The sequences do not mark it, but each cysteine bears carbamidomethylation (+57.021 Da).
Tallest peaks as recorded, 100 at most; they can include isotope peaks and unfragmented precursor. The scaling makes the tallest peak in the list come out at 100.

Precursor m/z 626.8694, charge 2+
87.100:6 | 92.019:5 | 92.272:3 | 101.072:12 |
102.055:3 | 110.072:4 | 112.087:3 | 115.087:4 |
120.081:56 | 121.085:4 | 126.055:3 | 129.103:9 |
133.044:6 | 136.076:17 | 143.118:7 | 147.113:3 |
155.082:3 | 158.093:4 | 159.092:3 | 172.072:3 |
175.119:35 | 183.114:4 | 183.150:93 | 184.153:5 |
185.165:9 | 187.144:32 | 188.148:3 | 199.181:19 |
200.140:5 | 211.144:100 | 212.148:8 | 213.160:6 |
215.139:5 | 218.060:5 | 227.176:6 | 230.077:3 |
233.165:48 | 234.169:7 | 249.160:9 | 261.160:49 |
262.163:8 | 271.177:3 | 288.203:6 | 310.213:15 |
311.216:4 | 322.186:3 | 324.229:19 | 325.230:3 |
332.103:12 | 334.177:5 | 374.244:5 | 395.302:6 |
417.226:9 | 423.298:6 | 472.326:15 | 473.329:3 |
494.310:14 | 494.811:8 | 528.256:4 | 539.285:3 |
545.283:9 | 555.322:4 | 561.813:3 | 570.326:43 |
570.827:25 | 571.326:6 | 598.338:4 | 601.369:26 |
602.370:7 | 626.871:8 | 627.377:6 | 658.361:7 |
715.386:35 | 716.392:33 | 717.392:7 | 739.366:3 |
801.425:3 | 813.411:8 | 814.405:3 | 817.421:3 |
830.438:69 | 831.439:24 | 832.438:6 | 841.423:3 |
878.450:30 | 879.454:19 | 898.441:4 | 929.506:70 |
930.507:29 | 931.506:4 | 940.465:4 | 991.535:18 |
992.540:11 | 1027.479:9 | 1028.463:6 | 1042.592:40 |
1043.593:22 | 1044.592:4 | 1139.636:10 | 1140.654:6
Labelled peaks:
m/z 102.055: Imm-E
m/z 112.087: Imm-R-NH3
m/z 158.093: y1-NH3
m/z 175.119: y1
m/z 183.150: a2
m/z 184.153: a2 isotope
m/z 185.165: internal LV-CO
m/z 199.181: internal LI-CO
m/z 211.144: b2
m/z 212.148: b2 isotope
m/z 213.160: internal LV
m/z 227.176: internal LI
m/z 230.077: internal ND
m/z 271.177: y2-NH3
m/z 288.203: y2
m/z 310.213: internal PLV
m/z 311.216: internal PLV isotope
m/z 324.229: b3
m/z 325.230: b3 isotope
m/z 395.302: a4
m/z 423.298: b4
m/z 472.326: y4
m/z 473.329: y4 isotope
m/z 539.285: internal PLVND
m/z 561.813: y10-NH3++
m/z 570.326: y10++
m/z 570.827: y10++ isotope
m/z 571.326: y10++ 2nd isotope
m/z 601.369: y5
m/z 602.370: y5 isotope
m/z 626.871: precursor++
m/z 627.377: precursor++ isotope
m/z 813.411: y7-NH3
m/z 830.438: y7
m/z 831.439: y7 isotope
m/z 832.438: y7 2nd isotope
m/z 929.506: y8
m/z 930.507: y8 isotope
m/z 931.506: y8 2nd isotope
m/z 1042.592: y9
m/z 1043.593: y9 isotope
m/z 1044.592: y9 2nd isotope
m/z 1139.636: y10
Peptide: LPLVNDEALIR, probability 0.99
Modified residues: none
Formula: C56H97N15O17
Share of listed intensity explained: 56%
Cleavages seen: 8 of 10
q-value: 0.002
Measured neutral mass: 1251.724 Da

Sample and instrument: The sample originates from Sus scrofa domesticus. Experimental condition: material: decellularized heart extracellular matrix hydrogel. The protein sample was treated with trypsin for digestion. Which instrument and fragmentation? Q Exactive HF and HCD.